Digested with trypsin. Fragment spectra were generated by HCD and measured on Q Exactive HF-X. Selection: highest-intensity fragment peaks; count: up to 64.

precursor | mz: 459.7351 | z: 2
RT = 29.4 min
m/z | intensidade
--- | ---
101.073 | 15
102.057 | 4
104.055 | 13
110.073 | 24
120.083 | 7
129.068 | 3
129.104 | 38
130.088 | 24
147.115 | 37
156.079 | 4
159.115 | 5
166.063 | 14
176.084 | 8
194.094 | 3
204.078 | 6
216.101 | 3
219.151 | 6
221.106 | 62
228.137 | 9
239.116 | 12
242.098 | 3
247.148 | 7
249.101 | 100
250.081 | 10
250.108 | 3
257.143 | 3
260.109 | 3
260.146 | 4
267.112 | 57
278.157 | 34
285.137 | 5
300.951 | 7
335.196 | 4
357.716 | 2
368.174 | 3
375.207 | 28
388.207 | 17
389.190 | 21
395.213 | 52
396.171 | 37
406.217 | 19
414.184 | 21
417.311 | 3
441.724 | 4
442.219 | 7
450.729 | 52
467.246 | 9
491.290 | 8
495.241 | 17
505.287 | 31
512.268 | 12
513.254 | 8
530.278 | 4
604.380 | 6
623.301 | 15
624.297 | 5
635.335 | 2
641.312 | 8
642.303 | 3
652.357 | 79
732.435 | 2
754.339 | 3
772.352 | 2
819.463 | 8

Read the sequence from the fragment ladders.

Precursor neutral mass is 917.456 Da (m/z 459.7351, charge state 2+).

Stepping through the y ions from the C-terminus, beginning from water plus a proton (19.018):
y1 147.115: +128.097 = K
y2 278.157: +131.042 = M
y3 406.217: +128.060 = Q
y4 505.287: +99.070 = V
y5 652.357: +147.070 = F
From the last y ion up to MH+: 266.11 = perhaps E + H (order unknown)

b fragments, read from the N-terminus, starting with one proton (1.007):
b2 267.112: +266.105 = perhaps E + H (order unknown)
b3 414.184: +147.072 = F
b4 513.254: +99.070 = V
b5 641.312: +128.058 = Q
b6 772.352: +131.040 = M
Delta mass, final b ion to full peptide (MH+ minus water): 128.10 = K

Reading, N- to C-terminus: [266.105]FVQMK (unresolved stretches are given as masses).

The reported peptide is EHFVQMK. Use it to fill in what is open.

- EH: calculated 266.102, observed 266.105
Total: 917.443 Da calculated, 917.456 Da from the precursor.

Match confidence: 99%
Fragment annotation:
147.115  y1
278.157  y2
406.217  y3
505.287  y4
652.357  y5
395.213  y6 2+
267.112  b2
414.184  b3
513.254  b4
641.312  b5
772.352  b6
129.104  y1-H2O
130.088  y1-NH3
260.146  y2-H2O
388.207  y3-H2O
389.190  y3-NH3
635.335  y5-NH3
249.101  b2-H2O
396.171  b3-H2O
495.241  b4-H2O
623.301  b5-H2O
754.339  b6-H2O
102.057  a1
239.116  a2
450.729  precursor-H2O 2+
219.151  internal FV-CO
228.137  internal VQ
247.148  internal FV
257.143  internal HF-CO
260.109  internal QM
285.137  internal HF
375.207  internal FVQ
512.268  internal HFVQ
101.073  Imm-Q
104.055  Imm-M
110.073  Imm-H
120.083  Imm-F